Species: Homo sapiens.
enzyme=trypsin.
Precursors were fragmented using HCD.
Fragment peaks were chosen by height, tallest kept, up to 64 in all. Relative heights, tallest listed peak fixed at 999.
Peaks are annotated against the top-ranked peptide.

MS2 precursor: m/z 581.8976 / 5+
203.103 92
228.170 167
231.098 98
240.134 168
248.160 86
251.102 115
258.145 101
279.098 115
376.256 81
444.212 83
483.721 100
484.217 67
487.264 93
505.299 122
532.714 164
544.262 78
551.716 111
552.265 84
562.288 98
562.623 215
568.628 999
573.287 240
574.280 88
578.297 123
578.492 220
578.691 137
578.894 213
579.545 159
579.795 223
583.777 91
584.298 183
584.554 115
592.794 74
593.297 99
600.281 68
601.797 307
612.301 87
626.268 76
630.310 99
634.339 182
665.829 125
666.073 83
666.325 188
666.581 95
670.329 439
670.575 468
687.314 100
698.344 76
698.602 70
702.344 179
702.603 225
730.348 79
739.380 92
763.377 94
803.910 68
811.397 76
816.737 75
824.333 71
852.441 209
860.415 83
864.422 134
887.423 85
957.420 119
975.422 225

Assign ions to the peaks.
y2 +TK = 248.160, y3 +K = 376.256, y4 +E = 505.299, y5 +E = 634.339, y6 +E = 763.377, y7 +T = 864.422, y13^2+ = 803.910, y14^2+ +P = 852.441, y14^3+ = 568.628, y20^3+ = 816.737, b2 +VK = 228.170, b5 +TED = 573.287, b10^2+ = 601.797, b10-H2O^2+ = 592.794, precursor-H2O^5+ = 578.297, precursor-NH3^5+ = 578.492, precursor-NH3^5+ 13C = 578.691, precursor-NH3^5+ 13C2 = 578.894, b10-H2O^2+ 13C = 593.297

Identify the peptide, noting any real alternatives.
#1 VKTEDEKEKDPEEKKEVTEEEKTK [99%]

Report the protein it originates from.
Histone deacetylase 1 (HDAC1, Q13547), residues 443 to 466.

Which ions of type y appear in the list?
y2, y3, y4, y5, y6, y7, y13, y14 and y20.

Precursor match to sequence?
Referenced to the computed m/z of 581.8963, the error is +2.2 ppm.